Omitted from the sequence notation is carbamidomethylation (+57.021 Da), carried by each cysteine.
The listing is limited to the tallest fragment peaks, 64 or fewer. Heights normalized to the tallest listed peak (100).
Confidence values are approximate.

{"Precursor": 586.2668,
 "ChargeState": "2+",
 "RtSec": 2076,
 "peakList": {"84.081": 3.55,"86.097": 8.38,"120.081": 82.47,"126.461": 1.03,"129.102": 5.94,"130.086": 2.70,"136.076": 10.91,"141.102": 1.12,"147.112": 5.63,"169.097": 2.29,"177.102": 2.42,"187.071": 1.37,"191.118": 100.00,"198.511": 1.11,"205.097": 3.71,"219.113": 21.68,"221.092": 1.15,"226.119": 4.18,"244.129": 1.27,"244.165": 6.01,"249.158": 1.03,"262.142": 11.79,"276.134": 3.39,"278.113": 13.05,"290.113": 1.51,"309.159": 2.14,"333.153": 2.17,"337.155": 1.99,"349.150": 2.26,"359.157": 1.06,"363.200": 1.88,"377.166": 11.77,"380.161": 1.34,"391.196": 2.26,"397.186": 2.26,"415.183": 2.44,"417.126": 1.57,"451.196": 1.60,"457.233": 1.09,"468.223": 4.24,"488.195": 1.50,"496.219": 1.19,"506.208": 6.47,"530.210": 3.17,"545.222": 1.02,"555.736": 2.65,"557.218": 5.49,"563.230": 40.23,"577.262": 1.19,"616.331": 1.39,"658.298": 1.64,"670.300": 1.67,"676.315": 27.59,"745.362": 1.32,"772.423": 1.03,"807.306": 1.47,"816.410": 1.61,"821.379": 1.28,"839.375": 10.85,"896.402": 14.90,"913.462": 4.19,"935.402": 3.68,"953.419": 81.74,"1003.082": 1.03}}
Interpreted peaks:
- 147.112: y1+
- 262.142: y2+
- 377.166: y3+
- 506.208: y4+
- 563.230: y5+
- 676.315: y6+
- 839.375: y7+
- 896.402: y8+
- 953.419: y9+
- 219.113: b2+
- 276.134: b3+
- 333.153: b4+
- 496.219: b5+
- 129.102: y1-H2O+
- 130.086: y1-NH3+
- 244.129: y2-H2O+
- 359.157: y3-H2O+
- 488.195: y4-H2O+
- 545.222: y5-H2O+
- 658.298: y6-H2O+
- 935.402: y9-H2O+
- 191.118: a2+
- 468.223: a5+
- 577.262: precursor-H2O++
- 177.102: internal FG-CO
- 187.071: internal GE
- 205.097: internal FG
- 221.092: internal GY
- 278.113: internal GGY
- 391.196: internal GGYL
- 415.183: internal LGED
- 417.126: internal GEDD
- 84.081: immonium K-NH3
- 86.097: immonium L/I
- 120.081: immonium F
- 136.076: immonium Y
Peptide: AFGGYLGEDDK, 99%
Elemental formula: C52H74N12O19
Error: -0.2 ppm
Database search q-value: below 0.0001
Observed mass: 1170.519 Da
Order not shown by the fragments: A1-F2

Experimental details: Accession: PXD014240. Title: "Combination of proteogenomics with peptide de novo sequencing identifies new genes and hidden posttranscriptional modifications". The sample originates from Sordaria macrospora. Sample details: strain: R19027 (wild type); genotype: wild type; genome: PRJNA391581; material: mycelium; time: 7 days; medium: BMM liquid medium; method: trypsin digestion, pH 8. The enzyme used for digestion was trypsin.